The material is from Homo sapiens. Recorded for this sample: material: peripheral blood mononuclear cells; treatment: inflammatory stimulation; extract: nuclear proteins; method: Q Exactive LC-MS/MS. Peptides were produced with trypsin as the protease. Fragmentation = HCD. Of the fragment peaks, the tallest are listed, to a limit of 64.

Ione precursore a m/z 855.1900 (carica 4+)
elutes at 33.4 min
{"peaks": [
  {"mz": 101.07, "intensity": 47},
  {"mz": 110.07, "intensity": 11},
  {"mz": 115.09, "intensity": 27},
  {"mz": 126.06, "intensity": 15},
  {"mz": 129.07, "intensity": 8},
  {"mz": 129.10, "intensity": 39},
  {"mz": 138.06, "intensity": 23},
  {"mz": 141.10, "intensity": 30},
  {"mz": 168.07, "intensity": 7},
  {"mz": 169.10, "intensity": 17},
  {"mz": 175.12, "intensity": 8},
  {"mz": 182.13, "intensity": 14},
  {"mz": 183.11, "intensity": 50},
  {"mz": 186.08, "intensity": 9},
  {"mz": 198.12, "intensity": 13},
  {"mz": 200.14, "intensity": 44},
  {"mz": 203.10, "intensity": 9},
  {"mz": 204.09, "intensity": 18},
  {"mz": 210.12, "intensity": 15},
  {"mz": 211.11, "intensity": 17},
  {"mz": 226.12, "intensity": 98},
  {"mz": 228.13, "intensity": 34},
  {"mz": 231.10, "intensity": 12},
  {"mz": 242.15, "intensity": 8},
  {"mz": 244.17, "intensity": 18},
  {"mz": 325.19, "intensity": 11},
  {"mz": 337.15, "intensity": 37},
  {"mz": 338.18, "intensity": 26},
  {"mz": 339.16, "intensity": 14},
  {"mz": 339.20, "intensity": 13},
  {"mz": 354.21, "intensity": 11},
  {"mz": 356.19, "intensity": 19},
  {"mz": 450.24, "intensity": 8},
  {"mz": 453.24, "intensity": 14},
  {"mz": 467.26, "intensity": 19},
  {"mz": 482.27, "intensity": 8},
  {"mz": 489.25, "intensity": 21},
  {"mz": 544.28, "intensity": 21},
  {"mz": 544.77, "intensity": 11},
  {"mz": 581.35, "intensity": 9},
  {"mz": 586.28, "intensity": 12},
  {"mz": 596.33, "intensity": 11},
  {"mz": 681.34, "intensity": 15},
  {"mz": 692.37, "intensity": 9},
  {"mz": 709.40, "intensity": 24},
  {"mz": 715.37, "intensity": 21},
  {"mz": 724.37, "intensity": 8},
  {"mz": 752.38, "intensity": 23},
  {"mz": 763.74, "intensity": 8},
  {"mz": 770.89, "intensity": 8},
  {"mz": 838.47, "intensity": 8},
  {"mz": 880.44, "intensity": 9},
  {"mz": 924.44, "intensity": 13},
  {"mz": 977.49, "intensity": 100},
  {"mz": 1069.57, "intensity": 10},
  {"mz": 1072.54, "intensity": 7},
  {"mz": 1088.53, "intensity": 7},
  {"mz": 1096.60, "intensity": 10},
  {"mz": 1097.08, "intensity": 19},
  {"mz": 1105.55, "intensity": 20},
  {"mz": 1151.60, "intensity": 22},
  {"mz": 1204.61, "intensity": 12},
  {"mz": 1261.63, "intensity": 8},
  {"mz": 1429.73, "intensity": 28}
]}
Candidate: QVQPQLQQEAEPQKQVQPQVQPQAHSQGPR isolated at M+1
Reliability: 80%
Ion assignments: a1 101.07, immonium H 110.07, y1 175.12, internal-QP-CO 198.12, a2 200.14, b2-H2O 210.12, b2-NH3 211.11, internal-QP 226.12, b2 228.13, internal-QL 242.15, internal-VQP 325.19, b3-H2O 338.18, b3-NH3 339.16, internal-PQL 339.20, internal-PQK 354.21, b3 356.19, b4 453.24, internal-QPQL 467.26, internal-PQKQ 482.27, y9^2 489.25, y5 544.28, y10-NH3^2 544.77, internal-PQKQV 581.35, y6 681.34, internal-PQKQVQ 709.40, y13^2 715.37, internal-PQLQQE 724.37, y7 752.38, y14-NH3^2 770.89, y8 880.44, y9 977.49, y19^2 1069.57, y10-NH3 1088.53, y10 1105.55, y11 1204.61, b11-H2O 1261.63, y13 1429.73